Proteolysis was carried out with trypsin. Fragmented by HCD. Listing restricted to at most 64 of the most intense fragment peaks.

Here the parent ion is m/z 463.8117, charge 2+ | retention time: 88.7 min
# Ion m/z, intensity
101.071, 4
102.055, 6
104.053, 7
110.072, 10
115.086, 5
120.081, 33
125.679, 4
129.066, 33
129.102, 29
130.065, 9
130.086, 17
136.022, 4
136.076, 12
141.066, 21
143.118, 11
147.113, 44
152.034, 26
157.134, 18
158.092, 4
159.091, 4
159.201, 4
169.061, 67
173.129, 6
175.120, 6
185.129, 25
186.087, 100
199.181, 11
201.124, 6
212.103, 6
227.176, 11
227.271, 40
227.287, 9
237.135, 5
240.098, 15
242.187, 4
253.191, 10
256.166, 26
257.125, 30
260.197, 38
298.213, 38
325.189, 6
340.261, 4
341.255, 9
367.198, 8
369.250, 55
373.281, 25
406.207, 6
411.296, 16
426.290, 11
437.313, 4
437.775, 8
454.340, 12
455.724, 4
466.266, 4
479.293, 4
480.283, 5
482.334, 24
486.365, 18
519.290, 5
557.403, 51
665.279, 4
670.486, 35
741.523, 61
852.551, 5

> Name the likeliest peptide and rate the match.
1. GQALALLLK [0.90]

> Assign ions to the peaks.
m/z 186.087: b2+
m/z 169.061: b2-NH3+
m/z 741.523: y7+
m/z 369.250: int ALAL
m/z 557.403: y5+
m/z 147.113: y1+
m/z 260.197: y2+
m/z 298.213: int LAL
m/z 670.486: y6+
m/z 257.125: b3+
m/z 129.102: y1-H2O+
m/z 256.166: int ALA
m/z 373.281: y3+
m/z 185.129: int AL
m/z 486.365: y4+
m/z 157.134: int AL-CO
m/z 130.086: y1-NH3+
m/z 411.296: int LALL
m/z 240.098: b3-NH3+
m/z 199.181: int LL-CO
m/z 227.176: int LL
m/z 852.551: y8-NH3+
m/z 340.261: int LLL
m/z 158.092: a2+
m/z 242.187: y2-H2O+
m/z 101.071: immonium Q

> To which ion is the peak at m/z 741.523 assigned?
m/z 741.523 is due to y7+, that is, the last 7 residues (ALALLLK), charge 1+.

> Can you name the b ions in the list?
b2 and b3.